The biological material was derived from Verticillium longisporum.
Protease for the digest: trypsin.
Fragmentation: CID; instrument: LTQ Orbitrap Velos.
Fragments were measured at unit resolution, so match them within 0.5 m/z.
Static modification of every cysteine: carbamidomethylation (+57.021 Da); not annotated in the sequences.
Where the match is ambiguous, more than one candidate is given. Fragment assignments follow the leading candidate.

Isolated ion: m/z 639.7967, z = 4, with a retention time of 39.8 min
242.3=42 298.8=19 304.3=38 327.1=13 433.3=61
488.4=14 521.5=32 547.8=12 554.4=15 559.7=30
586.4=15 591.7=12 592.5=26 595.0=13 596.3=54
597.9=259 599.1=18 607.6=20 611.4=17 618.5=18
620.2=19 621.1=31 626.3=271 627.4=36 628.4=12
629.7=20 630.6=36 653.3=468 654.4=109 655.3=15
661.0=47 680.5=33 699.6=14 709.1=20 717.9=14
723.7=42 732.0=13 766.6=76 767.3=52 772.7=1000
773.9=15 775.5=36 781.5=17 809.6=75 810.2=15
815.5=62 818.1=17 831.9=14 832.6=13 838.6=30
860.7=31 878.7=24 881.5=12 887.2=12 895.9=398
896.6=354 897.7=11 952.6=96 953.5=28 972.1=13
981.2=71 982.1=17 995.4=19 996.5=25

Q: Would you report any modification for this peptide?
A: Modifications to report: none.

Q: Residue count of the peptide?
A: Its length is 21 residues.

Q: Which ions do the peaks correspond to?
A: 304.3 y2+ +ER, 433.3 y3+ +E, 596.3 y4+ +Y, 653.3 y5+ +G, 242.3 b2+ +IQ, 775.5 b6+, 838.6 b14++, 895.9 b15++ +D, 952.6 b16++ +I, 981.2 b17++ +G, 772.7 y19+++ or b13-H2O++, 654.4 y5+ isotope

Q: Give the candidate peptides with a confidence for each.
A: IQFEWAAHNNHNVNDIGYEER
Estimated probability: 0.99

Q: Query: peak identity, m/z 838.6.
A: The peak at m/z 838.6 comes from b14++, that is, the first 14 residues (IQFEWAAHNNHNVN), charge 2+.